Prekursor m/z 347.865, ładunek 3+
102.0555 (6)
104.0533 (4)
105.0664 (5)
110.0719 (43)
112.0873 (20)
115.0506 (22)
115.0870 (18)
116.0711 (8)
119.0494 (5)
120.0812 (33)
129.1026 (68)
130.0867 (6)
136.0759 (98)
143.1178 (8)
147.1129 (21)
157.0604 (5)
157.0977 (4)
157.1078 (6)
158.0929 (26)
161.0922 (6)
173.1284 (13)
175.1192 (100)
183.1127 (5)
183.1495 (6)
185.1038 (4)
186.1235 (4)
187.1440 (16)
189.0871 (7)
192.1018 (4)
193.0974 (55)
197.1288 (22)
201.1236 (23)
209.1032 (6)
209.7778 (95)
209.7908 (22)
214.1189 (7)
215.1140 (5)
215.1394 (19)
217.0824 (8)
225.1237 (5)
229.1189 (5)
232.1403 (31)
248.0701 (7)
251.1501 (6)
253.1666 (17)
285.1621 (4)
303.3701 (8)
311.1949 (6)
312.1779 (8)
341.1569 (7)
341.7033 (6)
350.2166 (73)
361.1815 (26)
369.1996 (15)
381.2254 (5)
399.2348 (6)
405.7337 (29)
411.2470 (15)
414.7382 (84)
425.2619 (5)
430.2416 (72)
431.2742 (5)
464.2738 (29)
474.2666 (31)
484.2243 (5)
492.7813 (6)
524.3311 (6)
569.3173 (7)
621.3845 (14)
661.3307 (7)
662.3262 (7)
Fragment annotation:
175.1192  y1
430.2416  y4
350.2166  y6++
414.7382  y7++
464.2738  y8++
492.7813  y9++
115.0506  b2
214.1189  b3
157.1078  y1-H2O
158.0929  y1-NH3
569.3173  y5-NH3
285.1621  y5-NH3++
341.7033  y6-NH3++
405.7337  y7-H2O++
186.1235  a3
381.2254  internal EIR-H2O
399.2348  internal EIR
102.0555  imm E
112.0873  imm R-NH3
Putative IDs:
1. GGVEIRPSAR (confident)
Modified residues: none
Molecular formula: C43H76N16O14
Bond coverage: 6 of 9
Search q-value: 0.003
Observed mass: 1040.573 Da

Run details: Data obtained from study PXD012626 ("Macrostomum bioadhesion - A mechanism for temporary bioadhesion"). The sample comes from Macrostomum lignano. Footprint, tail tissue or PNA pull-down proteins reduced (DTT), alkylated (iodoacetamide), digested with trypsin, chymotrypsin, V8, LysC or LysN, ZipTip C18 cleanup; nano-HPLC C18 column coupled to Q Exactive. Sample conditions: strain: DV1; material: tail tissue; extract: deglycosylated. Digestion: trypsin. The peptide ions were fragmented by HCD; the mass spectrometer was Q Exactive.